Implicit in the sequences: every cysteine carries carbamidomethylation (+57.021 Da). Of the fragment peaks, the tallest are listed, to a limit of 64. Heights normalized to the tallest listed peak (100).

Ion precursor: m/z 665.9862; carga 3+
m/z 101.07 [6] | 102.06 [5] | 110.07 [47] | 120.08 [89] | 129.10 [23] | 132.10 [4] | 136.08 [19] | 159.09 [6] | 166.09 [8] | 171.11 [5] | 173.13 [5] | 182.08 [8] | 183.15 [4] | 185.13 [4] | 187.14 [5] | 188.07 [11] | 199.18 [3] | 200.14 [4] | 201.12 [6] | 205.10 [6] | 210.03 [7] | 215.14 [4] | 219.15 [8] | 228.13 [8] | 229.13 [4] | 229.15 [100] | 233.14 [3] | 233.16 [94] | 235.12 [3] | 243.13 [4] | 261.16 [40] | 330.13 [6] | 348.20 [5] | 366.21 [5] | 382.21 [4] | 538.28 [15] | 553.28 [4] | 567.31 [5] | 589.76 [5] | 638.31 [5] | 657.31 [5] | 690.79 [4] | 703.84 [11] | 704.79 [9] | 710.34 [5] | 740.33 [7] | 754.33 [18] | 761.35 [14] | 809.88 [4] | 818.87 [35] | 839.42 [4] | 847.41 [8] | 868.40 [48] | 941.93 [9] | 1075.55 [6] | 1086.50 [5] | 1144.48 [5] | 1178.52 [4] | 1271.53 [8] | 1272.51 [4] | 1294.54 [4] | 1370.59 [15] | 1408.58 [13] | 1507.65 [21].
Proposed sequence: LFVDDMAEPRETPEHPL (firm)
PTMs: none | Precursor mass error: -2.0 ppm | Intensity explained: 63% | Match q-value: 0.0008 | Measured neutral mass: 1994.937 Da | Order taken from the database: M6-E8, P9-E14
Assigned peaks: 102.06: imm. E, 110.07: imm. H, 120.08: imm. F, 132.10: y1, 229.15: y2, 233.16: a2, 235.12: HP internal, 261.16: b2, 330.13: VDD internal, 348.20: y3-H2O, 366.21: y3, 538.28: y9^2, 703.84: y12^2, 710.34: PRETPE internal, 761.35: y13^2, 818.87: y14^2, 868.40: y15^2, 941.93: y16^2, 1075.55: y9

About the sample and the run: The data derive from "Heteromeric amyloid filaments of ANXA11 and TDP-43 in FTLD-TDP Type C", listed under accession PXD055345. Organism of origin: Homo sapiens. Experimental condition: material: prefrontal cortex, sarkosyl-insoluble filament extract; clinical group: FTLD-TDP type C; extract: sarkosyl-insoluble, chymotrypsin digest; fraction: 2. The sample was digested using chymotrypsin. Acquisition: HCD on Q Exactive Plus.